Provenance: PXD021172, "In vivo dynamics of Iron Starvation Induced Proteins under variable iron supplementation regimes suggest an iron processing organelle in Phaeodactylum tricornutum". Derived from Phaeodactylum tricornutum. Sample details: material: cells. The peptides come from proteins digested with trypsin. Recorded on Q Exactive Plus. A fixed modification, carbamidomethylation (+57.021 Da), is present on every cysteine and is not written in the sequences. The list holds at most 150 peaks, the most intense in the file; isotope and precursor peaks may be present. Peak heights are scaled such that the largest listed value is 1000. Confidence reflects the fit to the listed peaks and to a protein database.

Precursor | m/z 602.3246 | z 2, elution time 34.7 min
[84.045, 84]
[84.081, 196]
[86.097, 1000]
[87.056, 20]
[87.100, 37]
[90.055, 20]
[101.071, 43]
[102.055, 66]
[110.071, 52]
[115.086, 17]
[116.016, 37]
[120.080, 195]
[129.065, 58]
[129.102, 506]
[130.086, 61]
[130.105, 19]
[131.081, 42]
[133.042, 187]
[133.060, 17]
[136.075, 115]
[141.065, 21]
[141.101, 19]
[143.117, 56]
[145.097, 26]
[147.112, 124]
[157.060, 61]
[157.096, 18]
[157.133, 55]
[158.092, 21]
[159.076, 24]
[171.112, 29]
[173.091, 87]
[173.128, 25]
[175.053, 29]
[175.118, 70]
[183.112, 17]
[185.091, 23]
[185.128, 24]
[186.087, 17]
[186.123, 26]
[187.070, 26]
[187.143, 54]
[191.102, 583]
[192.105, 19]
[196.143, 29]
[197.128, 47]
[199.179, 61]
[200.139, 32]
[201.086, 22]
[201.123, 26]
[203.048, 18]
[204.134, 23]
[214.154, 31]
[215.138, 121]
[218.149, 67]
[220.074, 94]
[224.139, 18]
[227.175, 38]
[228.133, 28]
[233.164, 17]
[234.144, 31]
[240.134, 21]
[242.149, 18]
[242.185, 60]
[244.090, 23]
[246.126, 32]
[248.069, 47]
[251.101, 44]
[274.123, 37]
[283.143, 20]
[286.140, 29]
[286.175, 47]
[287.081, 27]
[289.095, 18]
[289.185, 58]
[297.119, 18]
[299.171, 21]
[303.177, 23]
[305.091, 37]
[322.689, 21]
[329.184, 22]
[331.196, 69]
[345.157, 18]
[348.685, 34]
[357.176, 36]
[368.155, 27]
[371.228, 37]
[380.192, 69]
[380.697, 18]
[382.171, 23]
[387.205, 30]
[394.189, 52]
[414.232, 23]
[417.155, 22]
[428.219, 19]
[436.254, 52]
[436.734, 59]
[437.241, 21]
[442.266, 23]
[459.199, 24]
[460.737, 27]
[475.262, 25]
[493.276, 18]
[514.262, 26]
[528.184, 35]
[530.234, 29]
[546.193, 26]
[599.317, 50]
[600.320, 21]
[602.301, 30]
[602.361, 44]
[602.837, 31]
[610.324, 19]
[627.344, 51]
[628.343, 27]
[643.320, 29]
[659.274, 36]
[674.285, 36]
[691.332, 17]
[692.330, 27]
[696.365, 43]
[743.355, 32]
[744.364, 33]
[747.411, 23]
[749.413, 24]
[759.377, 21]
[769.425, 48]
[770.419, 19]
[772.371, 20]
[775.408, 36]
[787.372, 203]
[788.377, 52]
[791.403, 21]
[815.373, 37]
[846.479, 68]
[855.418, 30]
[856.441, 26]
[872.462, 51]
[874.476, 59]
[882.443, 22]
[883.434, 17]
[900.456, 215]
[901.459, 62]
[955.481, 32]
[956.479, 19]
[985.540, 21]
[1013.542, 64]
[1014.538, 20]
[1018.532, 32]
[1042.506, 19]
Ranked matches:
1. IKEAGGACLLTA 0.99
PTMs: only the fixed ones; Molecular formula: C51H90N14O17S; Monoisotopic mass: 1202.6329 Da; Cleavages seen: 8 of 11; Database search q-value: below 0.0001; Order taken from the database: I1-K2, G5-A7
Annotated peaks: 84.045 is Imm-E-H2O, 84.081 is Imm-K-NH3, 86.097 is Imm-L/I, 87.100 is Imm-L/I isotope, 90.055 is y1, 102.055 is Imm-E, 133.042 is Imm-C(cam), 173.091 is y2-H2O, 186.087 is internal AGG, 191.102 is y2, 192.105 is y2 isotope, 242.185 is b2, 286.175 is y3-H2O, 289.095 is internal GAC, 345.157 is internal ACL, 371.228 is b3, 387.205 is internal CLL, 394.189 is b8++, 442.266 is b4, 627.344 is b7, 628.343 is b7 isotope, 744.364 is y8-H2O, 759.377 is a8, 787.372 is b8, 788.377 is b8 isotope, 872.462 is a9, 882.443 is b9-H2O, 883.434 is b9-NH3, 900.456 is b9, 901.459 is b9 isotope, 985.540 is a10, 1013.542 is b10, 1014.538 is b10 isotope
Probable second peptide in the scan: CSGEGIYFAAK (2+), giving 147.112 is y1, 218.149 is y2, 248.069 is b2, 289.185 is y3, 305.091 is b3, 436.254 is y4, 599.317 is y5, 769.425 is y7, 955.481 is y9